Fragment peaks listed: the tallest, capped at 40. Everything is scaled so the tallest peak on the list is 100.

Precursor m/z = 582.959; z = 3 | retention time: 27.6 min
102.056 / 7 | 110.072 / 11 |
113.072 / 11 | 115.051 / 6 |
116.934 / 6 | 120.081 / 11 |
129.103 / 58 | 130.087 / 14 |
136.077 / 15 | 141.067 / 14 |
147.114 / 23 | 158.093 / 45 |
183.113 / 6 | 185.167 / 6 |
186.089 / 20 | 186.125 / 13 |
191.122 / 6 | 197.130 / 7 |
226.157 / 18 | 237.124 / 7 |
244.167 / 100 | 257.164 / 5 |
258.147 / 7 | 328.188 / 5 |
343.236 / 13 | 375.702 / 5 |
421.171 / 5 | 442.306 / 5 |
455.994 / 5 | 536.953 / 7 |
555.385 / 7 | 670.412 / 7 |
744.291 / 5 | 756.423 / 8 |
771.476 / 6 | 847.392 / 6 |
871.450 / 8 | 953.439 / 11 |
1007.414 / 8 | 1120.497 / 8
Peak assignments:
* 147.114 = y1
* 244.167 = y2
* 343.236 = y3
* 442.306 = y4
* 555.385 = y5
* 670.412 = y6
* 771.476 = y7
* 186.089 = b2
* 129.103 = y1-H2O
* 130.087 = y1-NH3
* 226.157 = y2-H2O
* 158.093 = a2
* 197.130 = VP internal
* 258.147 = KE internal
* 328.188 = DIV internal
* 102.056 = Imm-E
Peptide call: NATGMKEDETDIVVPK
Est. probability: 99%
Molecular formula: C73H123N19O28S | Calculated mass: 1745.8506 Da | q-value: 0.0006 | Protein match: Inner membrane assembly complex subunit 22 (INA22, P40576) | Location: 117-132 | Species: Saccharomyces cerevisiae

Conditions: The sample was taken from Saccharomyces cerevisiae. The sample: material: mitochondria; genotype: wild type; method: Orbitrap Exploris 480, DDA positive mode. Digest: trypsin. The method of fragmentation was HCD.